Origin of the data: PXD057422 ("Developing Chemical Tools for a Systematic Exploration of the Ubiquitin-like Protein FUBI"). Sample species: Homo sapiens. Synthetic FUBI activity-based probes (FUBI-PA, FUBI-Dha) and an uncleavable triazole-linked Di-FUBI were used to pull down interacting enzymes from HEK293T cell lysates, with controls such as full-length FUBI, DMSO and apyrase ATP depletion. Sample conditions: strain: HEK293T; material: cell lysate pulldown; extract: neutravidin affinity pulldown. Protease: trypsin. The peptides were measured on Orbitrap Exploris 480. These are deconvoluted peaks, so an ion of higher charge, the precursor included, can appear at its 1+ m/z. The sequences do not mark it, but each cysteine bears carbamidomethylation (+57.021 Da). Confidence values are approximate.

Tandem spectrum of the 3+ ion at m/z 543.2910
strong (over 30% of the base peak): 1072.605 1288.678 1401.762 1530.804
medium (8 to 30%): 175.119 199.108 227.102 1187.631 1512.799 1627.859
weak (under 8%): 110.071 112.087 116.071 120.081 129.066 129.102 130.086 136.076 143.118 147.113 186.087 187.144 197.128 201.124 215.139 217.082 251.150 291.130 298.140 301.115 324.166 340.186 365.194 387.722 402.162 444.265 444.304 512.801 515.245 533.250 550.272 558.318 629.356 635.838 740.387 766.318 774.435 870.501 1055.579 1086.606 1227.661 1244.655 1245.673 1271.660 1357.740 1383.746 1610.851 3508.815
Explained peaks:
175.119 y1 +R
444.304 y3 +LR
774.435 y6 +QAM
387.722 y6(2+)
444.265 y7(2+) +I
1072.605 y9 +GQ
1187.631 y10 +D
1288.678 y11 +T
1401.762 y12 +L
1530.804 y13 +E
227.102 b2 +PE
340.186 b3 +L
558.318 y4-NH3
629.356 y5-NH3
870.501 y7-NH3
1055.579 y9-NH3
1271.660 y11-NH3
635.838 y11-H2O(2+)
1383.746 y12-H2O
1512.799 y13-H2O
199.108 a2
1627.859 p
186.087 GQ internal
187.144 LT-CO internal
197.128 LT-H2O internal
215.139 LT internal
217.082 TD internal
301.115 DGQ internal
402.162 TDGQ internal
112.087 immonium R-NH3
Sequence: PELTDGQIQAMLRR
Certainty: near certain, 99%
Mods: none
Monoisotopic mass: 1626.8512 Da
Backbone bonds with an ion: 9 of 13
Protein: Acetyl-CoA carboxylase 1 (ACACA, Q13085)
Residues: 2237-2250
Termini: one end was not made by the enzyme